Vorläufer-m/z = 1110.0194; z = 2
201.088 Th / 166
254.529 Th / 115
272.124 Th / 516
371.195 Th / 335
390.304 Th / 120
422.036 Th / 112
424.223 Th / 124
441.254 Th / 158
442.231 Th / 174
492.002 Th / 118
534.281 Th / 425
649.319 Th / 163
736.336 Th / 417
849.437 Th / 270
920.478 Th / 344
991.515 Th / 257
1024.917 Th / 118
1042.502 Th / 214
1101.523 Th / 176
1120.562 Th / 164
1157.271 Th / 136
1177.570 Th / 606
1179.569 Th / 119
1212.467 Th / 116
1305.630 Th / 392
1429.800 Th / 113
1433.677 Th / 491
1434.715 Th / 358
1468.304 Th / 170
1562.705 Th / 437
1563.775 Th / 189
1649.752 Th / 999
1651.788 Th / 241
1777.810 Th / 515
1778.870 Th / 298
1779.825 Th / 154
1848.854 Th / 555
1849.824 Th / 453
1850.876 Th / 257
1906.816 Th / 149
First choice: EAAVAQSEQQGEAALSDARC[Carbamidomethyl]K [firm, 99%]
Chemical formula: C88H147N29O36S
Calculated mass: 2218.0284 Da
Matched intensity: 67%
Precursor neutral mass: 2218.024 Da
Ions assigned:
534.281,y4
649.319,y5 +D
736.336,y6 +S
849.437,y7 +L
920.478,y8 +A
991.515,y9 +A
1120.562,y10 +E
1177.570,y11 +G
1305.630,y12 +Q
1433.677,y13 +Q
1562.705,y14 +E
1649.752,y15 +S
1777.810,y16 +Q
1848.854,y17 +A
201.088,b2 +EA
272.124,b3 +A
371.195,b4 +V
442.231,b5 +A
424.223,b5-H2O
1101.523,parent-NH3++

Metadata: The origin of the sample is Homo sapiens. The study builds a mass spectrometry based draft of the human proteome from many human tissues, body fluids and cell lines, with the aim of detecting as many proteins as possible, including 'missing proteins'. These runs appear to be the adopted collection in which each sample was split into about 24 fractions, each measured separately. Fragmentation used: HCD.